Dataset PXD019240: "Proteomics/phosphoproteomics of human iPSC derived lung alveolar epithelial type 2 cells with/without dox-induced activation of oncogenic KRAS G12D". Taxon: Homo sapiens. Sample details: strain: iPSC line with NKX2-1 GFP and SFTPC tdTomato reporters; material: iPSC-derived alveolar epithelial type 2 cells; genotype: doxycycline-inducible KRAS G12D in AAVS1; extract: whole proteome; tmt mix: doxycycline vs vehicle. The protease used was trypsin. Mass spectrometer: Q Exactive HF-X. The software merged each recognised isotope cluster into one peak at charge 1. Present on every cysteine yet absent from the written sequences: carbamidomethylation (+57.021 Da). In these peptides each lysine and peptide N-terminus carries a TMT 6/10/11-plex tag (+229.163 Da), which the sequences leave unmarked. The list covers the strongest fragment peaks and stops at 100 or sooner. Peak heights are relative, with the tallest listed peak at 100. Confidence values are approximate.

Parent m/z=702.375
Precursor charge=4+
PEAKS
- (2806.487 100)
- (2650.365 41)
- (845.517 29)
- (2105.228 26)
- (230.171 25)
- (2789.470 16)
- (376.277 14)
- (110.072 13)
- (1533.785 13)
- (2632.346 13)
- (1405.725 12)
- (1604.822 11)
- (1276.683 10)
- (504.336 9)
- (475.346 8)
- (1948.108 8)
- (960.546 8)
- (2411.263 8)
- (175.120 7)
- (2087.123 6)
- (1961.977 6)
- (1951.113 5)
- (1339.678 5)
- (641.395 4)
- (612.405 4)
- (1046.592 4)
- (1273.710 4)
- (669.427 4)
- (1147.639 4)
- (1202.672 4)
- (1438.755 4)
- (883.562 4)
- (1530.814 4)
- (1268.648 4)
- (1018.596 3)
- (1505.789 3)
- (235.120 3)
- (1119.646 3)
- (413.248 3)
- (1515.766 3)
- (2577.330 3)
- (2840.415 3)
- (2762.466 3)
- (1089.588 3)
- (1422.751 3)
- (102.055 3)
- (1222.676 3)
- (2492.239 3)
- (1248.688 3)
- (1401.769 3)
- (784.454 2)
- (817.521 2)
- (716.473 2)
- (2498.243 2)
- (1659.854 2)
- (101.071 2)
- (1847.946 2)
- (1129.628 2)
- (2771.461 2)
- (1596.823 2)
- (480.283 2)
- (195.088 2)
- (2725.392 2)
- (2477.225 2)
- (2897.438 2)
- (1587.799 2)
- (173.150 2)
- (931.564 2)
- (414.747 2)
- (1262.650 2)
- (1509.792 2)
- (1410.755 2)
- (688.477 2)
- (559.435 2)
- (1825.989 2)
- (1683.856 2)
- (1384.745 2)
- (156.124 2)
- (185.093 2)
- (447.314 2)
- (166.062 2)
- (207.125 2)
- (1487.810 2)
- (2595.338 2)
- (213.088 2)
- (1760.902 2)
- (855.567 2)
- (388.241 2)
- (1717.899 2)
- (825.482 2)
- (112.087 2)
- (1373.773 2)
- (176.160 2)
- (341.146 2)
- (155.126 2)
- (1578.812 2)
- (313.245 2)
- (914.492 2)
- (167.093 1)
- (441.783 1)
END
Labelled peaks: y1 +R (175.120), y6 (960.546), y7 +E (1089.588), y8 +L (1202.672), y9 +A (1273.710), y10 +Q (1401.769), y11 +E (1530.814), y12 +E (1659.854), y13 +T (1760.902), y14 +S (1847.946), b2 +KE (716.473), b3 +E (845.517), b4(2+) +N (480.283), b5 +S (1046.592), b6 +T (1147.639), b7 +E (1276.683), b8 +E (1405.725), b9 +Q (1533.785), b10 +A (1604.822), b11 +L (1717.899), b13 +ED (1961.977), y10-17 (1384.745), b3-17(2+) (414.747), b6-18 (1129.628), b9-18 (1515.766), b10-17 (1587.799), a1 (559.435), a2 (688.477), a3 (817.521), a5 (1018.596), a6 (1119.646), a7 (1248.688), a9 (1505.789), parent (2806.487), imm. Q (101.071), imm. E (102.055), imm. R-17 (112.087), tag ion (230.171)
Assignment: KEENSTEEQALEDQNAKR
ID confidence: confident
Molecular formula: C108[13C]12H199N30[15N]3O43; Calculated mass: 2805.4713 Da; Backbone bonds with an ion: 13 of 17; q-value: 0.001; From protein: Something about silencing protein 10 (UTP3, Q9NQZ2); Organism: Homo sapiens; Neutral mass: 2805.471 Da